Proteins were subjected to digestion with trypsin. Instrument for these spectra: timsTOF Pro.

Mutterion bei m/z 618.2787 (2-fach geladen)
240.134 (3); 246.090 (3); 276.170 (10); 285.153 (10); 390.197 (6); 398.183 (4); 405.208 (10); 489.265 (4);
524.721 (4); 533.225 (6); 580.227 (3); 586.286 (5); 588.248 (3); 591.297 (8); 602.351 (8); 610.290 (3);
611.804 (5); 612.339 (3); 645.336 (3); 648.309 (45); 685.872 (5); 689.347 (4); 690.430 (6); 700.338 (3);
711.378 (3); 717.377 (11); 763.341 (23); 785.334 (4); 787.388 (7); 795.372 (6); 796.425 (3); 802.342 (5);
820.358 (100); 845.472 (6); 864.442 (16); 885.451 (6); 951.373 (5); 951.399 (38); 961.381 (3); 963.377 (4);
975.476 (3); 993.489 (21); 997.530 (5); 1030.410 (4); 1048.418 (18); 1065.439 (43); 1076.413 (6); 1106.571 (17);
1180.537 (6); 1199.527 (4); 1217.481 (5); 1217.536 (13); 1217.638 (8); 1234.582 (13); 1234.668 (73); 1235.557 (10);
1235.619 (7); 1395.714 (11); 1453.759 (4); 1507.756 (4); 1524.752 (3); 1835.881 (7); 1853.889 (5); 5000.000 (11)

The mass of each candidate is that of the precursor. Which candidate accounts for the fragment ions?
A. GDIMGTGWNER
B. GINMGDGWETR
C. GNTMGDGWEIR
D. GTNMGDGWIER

The answer is B.

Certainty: near certain
What each peak is:
y2: 276.170
y3: 405.208
y4: 591.297
y5: 648.309
y6: 763.341
y7: 820.358
y8: 951.399
y9: 1065.439
y9^2: 533.225
b3: 285.153
b6: 588.248
y7-H2O: 802.342
y9-NH3: 1048.418
y9-NH3^2: 524.721
b4-H2O: 398.183
internal NM: 246.090
Likely co-fragmented peptide: KIEFDIVNEK [z=2] - y3 390.197, y4 489.265, y5 602.351, y6 717.377, b7 845.472, y7 864.442, y8 993.489, y9 1106.571